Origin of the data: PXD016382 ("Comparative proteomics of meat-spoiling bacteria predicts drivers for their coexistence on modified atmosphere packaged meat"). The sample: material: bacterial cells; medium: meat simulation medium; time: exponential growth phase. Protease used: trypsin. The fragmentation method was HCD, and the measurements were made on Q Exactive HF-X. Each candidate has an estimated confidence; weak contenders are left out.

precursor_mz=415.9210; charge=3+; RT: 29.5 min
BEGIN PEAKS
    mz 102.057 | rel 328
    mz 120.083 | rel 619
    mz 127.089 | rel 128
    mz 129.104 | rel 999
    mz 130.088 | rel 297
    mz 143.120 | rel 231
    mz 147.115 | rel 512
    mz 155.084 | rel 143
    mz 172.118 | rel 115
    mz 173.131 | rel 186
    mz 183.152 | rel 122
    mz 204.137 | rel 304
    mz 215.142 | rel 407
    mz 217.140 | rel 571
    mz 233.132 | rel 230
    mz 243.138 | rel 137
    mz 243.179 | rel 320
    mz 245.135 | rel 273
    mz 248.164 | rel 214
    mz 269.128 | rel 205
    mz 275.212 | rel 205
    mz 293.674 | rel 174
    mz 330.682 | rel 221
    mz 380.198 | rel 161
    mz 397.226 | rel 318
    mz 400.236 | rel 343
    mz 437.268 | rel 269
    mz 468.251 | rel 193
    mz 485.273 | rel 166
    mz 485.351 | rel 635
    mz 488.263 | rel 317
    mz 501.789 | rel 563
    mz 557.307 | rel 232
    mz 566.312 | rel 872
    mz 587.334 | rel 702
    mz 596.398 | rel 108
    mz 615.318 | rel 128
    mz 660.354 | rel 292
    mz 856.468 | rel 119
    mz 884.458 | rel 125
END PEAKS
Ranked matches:
1. QKEVFEPIKK [0.90]
Modifications: none; Elemental formula: C58H96N14O16; Backbone bonds with an ion: 3 of 9; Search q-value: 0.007; Protein: Cysteine--tRNA ligase (cysS, A0A1D2LV38); Location: 12-21; Stretches of unproven order: Q1-E6, P7-I8
Annotation:
imm. E 102.057
imm. F 120.083
y1-H2O 129.104
y1-NH3 130.088
y1 147.115
y4^2+ 243.179
y2 275.212
b4-NH3 468.251
y4 485.351
b5-NH3 615.318